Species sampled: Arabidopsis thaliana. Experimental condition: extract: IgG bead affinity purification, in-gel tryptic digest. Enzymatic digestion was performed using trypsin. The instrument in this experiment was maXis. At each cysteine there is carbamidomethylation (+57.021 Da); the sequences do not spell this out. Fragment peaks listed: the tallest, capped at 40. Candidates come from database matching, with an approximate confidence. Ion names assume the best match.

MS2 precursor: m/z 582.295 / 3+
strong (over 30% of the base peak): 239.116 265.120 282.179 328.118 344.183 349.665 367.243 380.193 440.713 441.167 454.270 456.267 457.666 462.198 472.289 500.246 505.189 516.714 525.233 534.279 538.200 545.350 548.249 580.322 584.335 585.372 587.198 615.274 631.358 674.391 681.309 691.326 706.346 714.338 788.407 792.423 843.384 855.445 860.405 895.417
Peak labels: y4 (545.350), y5 +E (674.391), b4 (500.246), b5 +D (615.274), b6 +V (714.338), b7 +E (843.384)
Peptide call: RVDEDVELDEEKLR
Match confidence: 0.90
Modified residues: none; Calculated monoisotopic mass: 1743.8639 Da; Share of listed intensity explained: 22%; Bond coverage: 6 of 13; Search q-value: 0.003; Neutral mass: 1743.863 Da